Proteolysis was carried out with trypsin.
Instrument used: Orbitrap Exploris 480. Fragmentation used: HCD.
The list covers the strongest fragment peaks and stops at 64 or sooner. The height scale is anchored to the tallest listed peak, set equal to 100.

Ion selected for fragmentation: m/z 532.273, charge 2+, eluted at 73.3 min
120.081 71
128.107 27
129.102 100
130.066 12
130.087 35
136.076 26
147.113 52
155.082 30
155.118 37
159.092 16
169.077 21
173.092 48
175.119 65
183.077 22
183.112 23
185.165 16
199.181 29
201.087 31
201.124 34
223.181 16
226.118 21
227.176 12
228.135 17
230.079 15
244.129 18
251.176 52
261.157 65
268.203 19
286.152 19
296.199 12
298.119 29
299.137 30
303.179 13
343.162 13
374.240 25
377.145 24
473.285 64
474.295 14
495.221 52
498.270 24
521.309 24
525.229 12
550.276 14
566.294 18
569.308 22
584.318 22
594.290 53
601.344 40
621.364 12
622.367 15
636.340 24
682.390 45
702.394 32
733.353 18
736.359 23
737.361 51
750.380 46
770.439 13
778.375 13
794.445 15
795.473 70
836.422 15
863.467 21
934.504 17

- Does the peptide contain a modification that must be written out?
  Nope.

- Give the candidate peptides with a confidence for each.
  EALNDFLNK
Estimated confidence: 0.99
Alternative assignments: -

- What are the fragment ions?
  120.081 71 imm F
128.107 27 unassigned
129.102 100 y1-H2O
130.066 12 unassigned
130.087 35 y1-NH3
136.076 26 unassigned
147.113 52 y1
155.082 30 unassigned
155.118 37 unassigned
159.092 16 unassigned
169.077 21 unassigned
173.092 48 a2
175.119 65 unassigned
183.077 22 b2-H2O
183.112 23 unassigned
185.165 16 unassigned
199.181 29 unassigned
201.087 31 b2
201.124 34 unassigned
223.181 16 unassigned
226.118 21 unassigned
227.176 12 unassigned
228.135 17 unassigned
230.079 15 unassigned
244.129 18 y2-NH3
251.176 52 unassigned
261.157 65 y2
268.203 19 unassigned
286.152 19 unassigned
296.199 12 unassigned
298.119 29 unassigned
299.137 30 unassigned
303.179 13 unassigned
343.162 13 LND internal
374.240 25 y3
377.145 24 NDF internal
473.285 64 unassigned
474.295 14 unassigned
495.221 52 unassigned
498.270 24 unassigned
521.309 24 y4
525.229 12 b5-H2O
550.276 14 unassigned
566.294 18 unassigned
569.308 22 unassigned
584.318 22 unassigned
594.290 53 unassigned
601.344 40 unassigned
621.364 12 unassigned
622.367 15 unassigned
636.340 24 y5
682.390 45 unassigned
702.394 32 unassigned
733.353 18 y6-NH3
736.359 23 unassigned
737.361 51 unassigned
750.380 46 y6
770.439 13 unassigned
778.375 13 unassigned
794.445 15 unassigned
795.473 70 unassigned
836.422 15 unassigned
863.467 21 y7
934.504 17 y8

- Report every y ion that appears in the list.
  y1, y2, y3, y4, y5, y6, y7 and y8.